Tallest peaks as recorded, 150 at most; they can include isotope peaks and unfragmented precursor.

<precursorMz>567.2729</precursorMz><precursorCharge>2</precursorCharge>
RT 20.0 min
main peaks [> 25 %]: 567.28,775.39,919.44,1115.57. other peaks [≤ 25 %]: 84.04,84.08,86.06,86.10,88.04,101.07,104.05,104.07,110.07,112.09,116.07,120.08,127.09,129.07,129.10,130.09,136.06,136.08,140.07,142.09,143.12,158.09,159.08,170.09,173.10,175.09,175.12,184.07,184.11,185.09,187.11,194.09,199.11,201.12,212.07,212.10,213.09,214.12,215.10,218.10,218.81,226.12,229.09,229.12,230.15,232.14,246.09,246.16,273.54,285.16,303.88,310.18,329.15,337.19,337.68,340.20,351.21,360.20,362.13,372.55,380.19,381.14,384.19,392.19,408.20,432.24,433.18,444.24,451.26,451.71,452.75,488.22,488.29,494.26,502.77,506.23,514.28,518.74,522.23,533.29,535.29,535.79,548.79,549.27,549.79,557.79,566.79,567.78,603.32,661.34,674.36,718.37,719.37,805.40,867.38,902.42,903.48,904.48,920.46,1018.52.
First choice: DVNMADKQGR (99%)
PTMs: none; Molecular formula: C44H76N16O17S; Monoisotopic mass: 1132.5295 Da; Intensity explained: 30%; From protein: Protein TANC2 (TANC2, Q9HCD6); Measured neutral mass: 1132.531 Da
What each peak is:
mz,ion
919.44,y8
187.11,a2
674.36,y6
805.40,y7
329.15,b3
603.32,y5
215.10,b2
175.12,y1
488.29,y4
1018.52,y9
84.08,immonium K-NH3
902.42,b8
232.14,y2
360.20,y3
451.71,y8-NH3^2+
84.04,immonium Q-NH3
112.09,immonium R-NH3
88.04,a1
158.09,y1-NH3
337.68,y6^2+
104.05,immonium M
101.07,immonium Q
Likely co-fragmented peptide: QTKGGQTWAR/2 at m/z 566.80, with y2 246.16, y3 432.24, y5 661.34, y6 718.37, y7 775.39, y8 903.48

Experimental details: The sample material stems from Homo sapiens. The spectra come from peptides that were not subjected to protease digestion. Recorded on orbitrap.